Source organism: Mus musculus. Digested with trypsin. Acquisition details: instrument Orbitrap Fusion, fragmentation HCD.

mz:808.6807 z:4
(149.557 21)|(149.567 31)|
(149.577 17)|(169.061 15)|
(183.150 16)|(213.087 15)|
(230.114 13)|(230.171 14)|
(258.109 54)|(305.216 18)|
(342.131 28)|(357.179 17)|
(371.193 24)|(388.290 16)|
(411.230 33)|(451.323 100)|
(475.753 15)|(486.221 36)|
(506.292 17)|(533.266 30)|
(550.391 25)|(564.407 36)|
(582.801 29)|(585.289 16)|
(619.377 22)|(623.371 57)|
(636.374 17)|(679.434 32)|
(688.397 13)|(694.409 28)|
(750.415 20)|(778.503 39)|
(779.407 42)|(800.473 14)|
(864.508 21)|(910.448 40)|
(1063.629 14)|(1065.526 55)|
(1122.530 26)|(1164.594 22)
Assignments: {"y1 +K(+304.21)": 451.323, "y3 +GD": 623.371, "y4 +A": 694.409, "y6 +GL": 864.508, "b2 +(+304.21)-SN": 506.292, "b3 +I": 619.377, "b4 +C(+57.02)": 779.407, "b5 +M": 910.448, "b7 +PD": 1122.530, "y12-H2O++": 750.415, "int(PED)": 342.131, "int(DIQ)": 357.179, "int(EDIQ)": 486.221, "whole tag": 305.216}
Candidate peptides: {"(+304.21)-SNIC(+57.02)MPDPLLTPAPEDIQAGLAGDK(+304.21)": 0.90}
Theoretical neutral mass: 3230.6812 Da
Mass error: +3.9 ppm
Backbone bonds with an ion: 9 of 24
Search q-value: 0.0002
Taxon: Mus musculus
Precursor neutral mass: 3230.694 Da
Residues the ladder does not order: S1-N2, P6-D7, P8-A19, G20-L21, G23-D24
Probably mixed in: (+304.21)-MSINAEDVVVGDLVEVK(+304.21) (3+, m/z 809.12): y2 550.391, b3 636.374, y3 679.434, y4 778.503, y7 1063.629, b7 1065.526, b8 1164.594